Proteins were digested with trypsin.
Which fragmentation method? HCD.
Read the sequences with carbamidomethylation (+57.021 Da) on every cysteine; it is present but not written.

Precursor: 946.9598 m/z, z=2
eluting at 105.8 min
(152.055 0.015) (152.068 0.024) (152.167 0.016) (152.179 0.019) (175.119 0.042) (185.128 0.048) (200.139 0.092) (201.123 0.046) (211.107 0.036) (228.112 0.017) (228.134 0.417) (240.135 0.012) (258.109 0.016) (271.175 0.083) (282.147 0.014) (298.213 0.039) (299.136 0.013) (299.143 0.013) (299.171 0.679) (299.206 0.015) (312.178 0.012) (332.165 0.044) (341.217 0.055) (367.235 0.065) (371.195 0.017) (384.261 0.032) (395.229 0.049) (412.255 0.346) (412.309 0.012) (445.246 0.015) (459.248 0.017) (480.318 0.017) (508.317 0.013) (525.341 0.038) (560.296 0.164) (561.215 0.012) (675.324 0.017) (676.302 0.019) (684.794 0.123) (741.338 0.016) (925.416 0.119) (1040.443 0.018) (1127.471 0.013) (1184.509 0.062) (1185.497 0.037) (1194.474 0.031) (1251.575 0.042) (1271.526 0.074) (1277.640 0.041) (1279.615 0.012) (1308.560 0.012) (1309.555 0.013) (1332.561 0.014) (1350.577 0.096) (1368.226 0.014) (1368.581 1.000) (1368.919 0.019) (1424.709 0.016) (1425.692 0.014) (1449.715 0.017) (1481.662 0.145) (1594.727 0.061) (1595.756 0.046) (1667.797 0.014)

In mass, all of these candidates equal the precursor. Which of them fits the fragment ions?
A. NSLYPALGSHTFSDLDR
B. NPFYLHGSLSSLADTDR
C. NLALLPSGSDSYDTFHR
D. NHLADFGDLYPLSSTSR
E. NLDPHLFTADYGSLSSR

Chosen: C (NLALLPSGSDSYDTFHR). In terms of matched b and y ions, the counts are 1 for A, 1 for B, 18 for C, 1 for D and 2 for E.

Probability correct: 99%
Labelled peaks: y1 (175.119); int(LA) (185.128); a2 (200.139); b2-NH3 (211.107); b2 (228.134); a3 (271.175); b3-NH3 (282.147); int(LAL) (298.213); b3 (299.171); y2 (312.178); a4 (384.261); b4-NH3 (395.229); b4 (412.255); y3 (459.248); b5-NH3 (508.317); b5 (525.341); y4 (560.296); y5 (675.324); y12²⁺ (684.794); y13²⁺ (741.338); y7 (925.416); y8 (1040.443); y9 (1127.471); y10 (1184.509); y11 (1271.526); y12-H2O (1350.577); y12 (1368.581); y13 (1481.662)